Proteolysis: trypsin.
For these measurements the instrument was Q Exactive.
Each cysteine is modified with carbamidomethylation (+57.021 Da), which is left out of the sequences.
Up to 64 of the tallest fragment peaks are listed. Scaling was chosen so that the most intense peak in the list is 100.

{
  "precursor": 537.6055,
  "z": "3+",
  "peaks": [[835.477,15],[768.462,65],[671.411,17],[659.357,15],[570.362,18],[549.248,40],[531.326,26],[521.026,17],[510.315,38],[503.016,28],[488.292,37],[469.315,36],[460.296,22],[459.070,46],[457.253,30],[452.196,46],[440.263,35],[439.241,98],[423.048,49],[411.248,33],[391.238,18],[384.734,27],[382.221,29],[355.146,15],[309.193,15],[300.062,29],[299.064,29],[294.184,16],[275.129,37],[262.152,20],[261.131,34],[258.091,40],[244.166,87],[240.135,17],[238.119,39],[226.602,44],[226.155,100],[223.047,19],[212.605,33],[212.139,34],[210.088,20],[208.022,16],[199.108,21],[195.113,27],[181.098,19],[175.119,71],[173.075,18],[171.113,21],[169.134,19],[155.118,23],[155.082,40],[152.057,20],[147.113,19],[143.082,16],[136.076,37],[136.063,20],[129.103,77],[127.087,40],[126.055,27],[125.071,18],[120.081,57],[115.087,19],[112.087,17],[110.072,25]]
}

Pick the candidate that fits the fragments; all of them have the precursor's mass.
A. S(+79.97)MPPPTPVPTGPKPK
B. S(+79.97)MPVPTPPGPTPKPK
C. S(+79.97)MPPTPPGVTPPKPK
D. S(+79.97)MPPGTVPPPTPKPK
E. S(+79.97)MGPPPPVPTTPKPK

It is E, S(+79.97)MGPPPPVPTTPKPK. Matched b and y fragment ions: 3 for A, 5 for B, 3 for C, 5 for D and 8 for E.

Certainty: 0.99
Explained peaks: y1 (147.113), y2 (244.166), y4 (469.315), y5 (570.362), y6 (671.411), y7 (768.462), y7(2+) (384.734), y10(2+) (531.326), y1-18 (129.103), y2-18 (226.155), b3-98 (258.091), b4-98 (355.146), b5-98 (452.196), b6-98 (549.248), PPV internal (294.184), PPPV internal (391.238)